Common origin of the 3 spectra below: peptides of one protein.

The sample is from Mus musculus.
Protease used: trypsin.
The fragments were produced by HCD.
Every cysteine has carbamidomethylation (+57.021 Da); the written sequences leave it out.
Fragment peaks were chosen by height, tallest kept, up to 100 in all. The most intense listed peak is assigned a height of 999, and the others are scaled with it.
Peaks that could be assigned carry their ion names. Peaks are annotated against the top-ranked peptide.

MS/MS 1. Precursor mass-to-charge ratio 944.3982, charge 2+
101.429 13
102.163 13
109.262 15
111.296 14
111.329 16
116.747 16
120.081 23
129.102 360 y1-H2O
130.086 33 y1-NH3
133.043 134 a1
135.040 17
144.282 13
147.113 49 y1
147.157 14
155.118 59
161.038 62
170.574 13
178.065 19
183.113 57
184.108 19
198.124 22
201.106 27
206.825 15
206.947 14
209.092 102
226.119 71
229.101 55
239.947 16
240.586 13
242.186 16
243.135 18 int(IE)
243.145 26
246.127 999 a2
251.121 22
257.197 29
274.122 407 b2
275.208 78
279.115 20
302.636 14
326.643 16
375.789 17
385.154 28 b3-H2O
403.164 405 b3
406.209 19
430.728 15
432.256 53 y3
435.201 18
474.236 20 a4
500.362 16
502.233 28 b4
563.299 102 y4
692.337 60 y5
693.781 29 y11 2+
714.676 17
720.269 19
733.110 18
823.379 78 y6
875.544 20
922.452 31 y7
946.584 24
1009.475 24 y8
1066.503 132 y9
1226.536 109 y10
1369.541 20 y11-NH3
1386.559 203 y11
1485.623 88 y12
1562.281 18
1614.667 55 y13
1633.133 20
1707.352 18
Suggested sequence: CIEVCCGSVMEMREK
How sure: high

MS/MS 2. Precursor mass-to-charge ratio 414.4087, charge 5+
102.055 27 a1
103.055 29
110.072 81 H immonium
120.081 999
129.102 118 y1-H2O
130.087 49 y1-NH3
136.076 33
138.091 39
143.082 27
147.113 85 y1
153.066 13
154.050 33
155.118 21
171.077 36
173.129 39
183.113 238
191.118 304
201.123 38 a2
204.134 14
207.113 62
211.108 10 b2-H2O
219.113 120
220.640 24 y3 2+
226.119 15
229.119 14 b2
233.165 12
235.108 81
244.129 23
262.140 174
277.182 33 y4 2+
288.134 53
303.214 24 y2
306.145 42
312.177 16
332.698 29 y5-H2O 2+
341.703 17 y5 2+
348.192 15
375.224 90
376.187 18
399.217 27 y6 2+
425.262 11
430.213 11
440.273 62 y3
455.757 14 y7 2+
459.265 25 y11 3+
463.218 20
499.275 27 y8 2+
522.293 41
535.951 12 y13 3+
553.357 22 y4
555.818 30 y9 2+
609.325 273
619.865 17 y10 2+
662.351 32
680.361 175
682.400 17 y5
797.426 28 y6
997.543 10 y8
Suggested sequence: EVSM[Oxidation]DDHKLSLDELHRK
How sure: high

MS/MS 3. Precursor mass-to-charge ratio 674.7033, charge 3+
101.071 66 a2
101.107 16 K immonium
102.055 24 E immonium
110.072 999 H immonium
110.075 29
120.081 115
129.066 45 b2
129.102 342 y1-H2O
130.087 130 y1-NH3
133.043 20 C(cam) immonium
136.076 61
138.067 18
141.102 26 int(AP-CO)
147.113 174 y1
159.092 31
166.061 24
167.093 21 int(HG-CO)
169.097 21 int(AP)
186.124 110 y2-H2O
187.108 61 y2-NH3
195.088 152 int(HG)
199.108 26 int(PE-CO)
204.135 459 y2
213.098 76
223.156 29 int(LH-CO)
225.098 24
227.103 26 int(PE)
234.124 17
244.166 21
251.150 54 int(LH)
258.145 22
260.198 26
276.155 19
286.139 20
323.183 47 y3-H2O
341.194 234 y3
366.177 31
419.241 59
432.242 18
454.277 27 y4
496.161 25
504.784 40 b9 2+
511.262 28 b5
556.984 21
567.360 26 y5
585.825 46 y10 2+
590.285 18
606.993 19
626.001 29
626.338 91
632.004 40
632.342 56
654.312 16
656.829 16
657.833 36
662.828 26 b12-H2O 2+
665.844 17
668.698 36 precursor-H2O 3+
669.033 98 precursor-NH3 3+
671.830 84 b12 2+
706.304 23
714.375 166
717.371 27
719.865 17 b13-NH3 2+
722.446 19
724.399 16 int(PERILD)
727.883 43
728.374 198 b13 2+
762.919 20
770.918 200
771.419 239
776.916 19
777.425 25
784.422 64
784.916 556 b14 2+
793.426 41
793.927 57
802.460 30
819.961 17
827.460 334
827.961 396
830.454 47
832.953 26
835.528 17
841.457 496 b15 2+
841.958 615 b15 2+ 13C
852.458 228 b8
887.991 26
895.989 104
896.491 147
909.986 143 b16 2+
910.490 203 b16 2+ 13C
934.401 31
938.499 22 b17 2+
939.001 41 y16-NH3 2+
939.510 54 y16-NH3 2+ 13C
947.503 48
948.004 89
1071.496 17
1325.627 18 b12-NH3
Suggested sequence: GAPERILDRCSSILLHGK
How sure: high

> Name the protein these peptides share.
Sodium/potassium-transporting ATPase subunit alpha-1 (Atp1a1, Q8VDN2).

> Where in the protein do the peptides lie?
EVSMDDHKLSLDELHRK (38-54), CIEVCCGSVMEMREK (459-473), GAPERILDRCSSILLHGK (509-526).

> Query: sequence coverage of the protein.
They cover 5% of the protein, 50 of its 1023 residues.